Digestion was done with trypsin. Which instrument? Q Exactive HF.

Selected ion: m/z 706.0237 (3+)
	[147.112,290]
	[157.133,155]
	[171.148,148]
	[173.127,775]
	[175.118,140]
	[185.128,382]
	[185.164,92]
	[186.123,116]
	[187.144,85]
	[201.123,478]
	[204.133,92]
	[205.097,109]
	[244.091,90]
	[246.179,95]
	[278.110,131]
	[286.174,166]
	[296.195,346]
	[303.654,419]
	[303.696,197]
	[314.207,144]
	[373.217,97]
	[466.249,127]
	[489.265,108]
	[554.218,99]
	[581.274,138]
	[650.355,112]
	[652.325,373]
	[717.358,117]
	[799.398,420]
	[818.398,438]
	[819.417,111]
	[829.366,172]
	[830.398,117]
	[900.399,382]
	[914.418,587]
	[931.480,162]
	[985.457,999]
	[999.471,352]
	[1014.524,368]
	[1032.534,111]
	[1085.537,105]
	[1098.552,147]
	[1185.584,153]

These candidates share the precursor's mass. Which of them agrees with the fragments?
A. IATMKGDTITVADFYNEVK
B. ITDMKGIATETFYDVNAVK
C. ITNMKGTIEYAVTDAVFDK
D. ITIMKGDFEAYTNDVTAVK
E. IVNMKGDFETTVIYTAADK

Option A: IATMKGDTITVADFYNEVK.

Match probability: 99%
Labelled peaks:
y1 147.112
y2 246.179
y4 489.265
y5 652.325
y6 799.398
y7 914.418
y8 985.457
y10 1185.584
b2 185.128
b3 286.174
b7 717.358
b8 818.398
b9 931.480
b9^2 466.249
b10 1032.534
b10-H2O 1014.524
a2 157.133
internal-TV-CO 173.127
internal-KG 186.123
internal-TV 201.123
internal-NE 244.091
internal-YN 278.110
internal-ITV-H2O 296.195
internal-ITV 314.207
internal-FYNE 554.218